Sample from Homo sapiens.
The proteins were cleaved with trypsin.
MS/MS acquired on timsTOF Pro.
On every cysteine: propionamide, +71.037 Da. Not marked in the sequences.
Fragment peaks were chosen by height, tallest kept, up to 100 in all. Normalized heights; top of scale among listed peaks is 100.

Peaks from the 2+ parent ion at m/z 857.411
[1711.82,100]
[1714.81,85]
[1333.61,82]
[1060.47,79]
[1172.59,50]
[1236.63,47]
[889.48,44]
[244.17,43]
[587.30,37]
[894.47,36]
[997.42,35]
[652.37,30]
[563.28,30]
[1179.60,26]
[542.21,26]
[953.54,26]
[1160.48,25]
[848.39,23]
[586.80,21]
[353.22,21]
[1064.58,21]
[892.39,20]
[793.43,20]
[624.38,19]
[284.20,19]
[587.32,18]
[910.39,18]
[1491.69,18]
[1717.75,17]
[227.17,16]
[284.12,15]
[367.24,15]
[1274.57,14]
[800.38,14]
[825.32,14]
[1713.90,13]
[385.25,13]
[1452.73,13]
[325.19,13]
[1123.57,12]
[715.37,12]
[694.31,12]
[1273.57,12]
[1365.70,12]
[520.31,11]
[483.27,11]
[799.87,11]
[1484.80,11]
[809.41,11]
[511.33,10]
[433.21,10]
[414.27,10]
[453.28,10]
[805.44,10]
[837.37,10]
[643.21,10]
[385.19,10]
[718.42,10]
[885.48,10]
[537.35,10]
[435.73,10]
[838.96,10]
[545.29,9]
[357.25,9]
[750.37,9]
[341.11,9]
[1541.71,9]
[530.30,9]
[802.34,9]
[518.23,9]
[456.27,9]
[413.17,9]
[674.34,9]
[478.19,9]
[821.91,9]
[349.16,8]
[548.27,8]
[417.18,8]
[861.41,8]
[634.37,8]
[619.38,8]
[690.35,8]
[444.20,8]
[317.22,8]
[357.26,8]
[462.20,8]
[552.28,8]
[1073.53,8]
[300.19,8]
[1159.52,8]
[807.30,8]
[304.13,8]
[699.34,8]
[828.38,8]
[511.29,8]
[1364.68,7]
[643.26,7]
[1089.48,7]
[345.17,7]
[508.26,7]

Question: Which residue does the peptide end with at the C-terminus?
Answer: Lysine, written K.

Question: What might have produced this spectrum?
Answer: EGYQGDGLTCVYIPK
Certainty: near certain

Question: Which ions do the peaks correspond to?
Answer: 244.17 is y2, 357.25 is y3, 520.31 is y4, 619.38 is y5, 793.43 is y6, 894.47 is y7, 1064.58 is y9, 1179.60 is y10, 1236.63 is y11, 1364.68 is y12, 478.19 is b4, 674.34 is y12-17(2+), 802.34 is b8-18, 848.39 is prec-18(2+)

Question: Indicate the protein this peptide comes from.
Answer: Nephronectin (NPNT, Q6UXI9), residues 244 to 258.

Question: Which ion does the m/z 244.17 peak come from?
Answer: You are looking at y2 at m/z 244.17, which corresponds to the last 2 residues (PK), charge 1+.

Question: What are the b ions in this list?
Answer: b4.